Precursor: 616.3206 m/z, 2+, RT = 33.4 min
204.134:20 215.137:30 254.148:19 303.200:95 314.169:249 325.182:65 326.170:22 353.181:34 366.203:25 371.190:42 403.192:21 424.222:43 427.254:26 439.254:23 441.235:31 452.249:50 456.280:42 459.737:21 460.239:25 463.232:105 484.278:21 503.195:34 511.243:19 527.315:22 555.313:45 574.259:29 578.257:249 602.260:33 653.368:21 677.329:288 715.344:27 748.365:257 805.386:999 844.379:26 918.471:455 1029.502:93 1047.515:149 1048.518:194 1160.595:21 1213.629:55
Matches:
#1 ALELGAVDC[+57.0215]VGK (confidence 99%)
Mods: carbamidomethylation on C9; Chemical formula: C52H90N14O18S; Calculated mass: 1230.6278 Da; Explained intensity: 85%; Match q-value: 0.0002; Protein match: Protein-glutamate methylesterase/protein-glutamine glutaminase 1 (cheB1, O87717); Species: Caulobacter vibrioides; Order not shown by the fragments: G11-K12
Fragment assignments:
mz,ion
204.134,y2
303.200,y3
314.169,b3
371.190,internal ELGA
403.192,y8^2
427.254,b4
456.280,a5
459.737,y9^2
463.232,y4
484.278,b5
527.315,a6
555.313,b6
578.257,y5
677.329,y6
748.365,y7
805.386,y8
918.471,y9
1029.502,y10-18
1047.515,y10
1048.518,y10 13C
1160.595,y11

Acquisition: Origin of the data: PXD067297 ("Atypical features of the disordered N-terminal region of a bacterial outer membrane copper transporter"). Sample organism: Caulobacter vibrioides NA1000. Sample details: strain: NA1000; medium: PYE. Enzyme used for proteolysis: trypsin. The spectra were recorded on timsTOF Pro.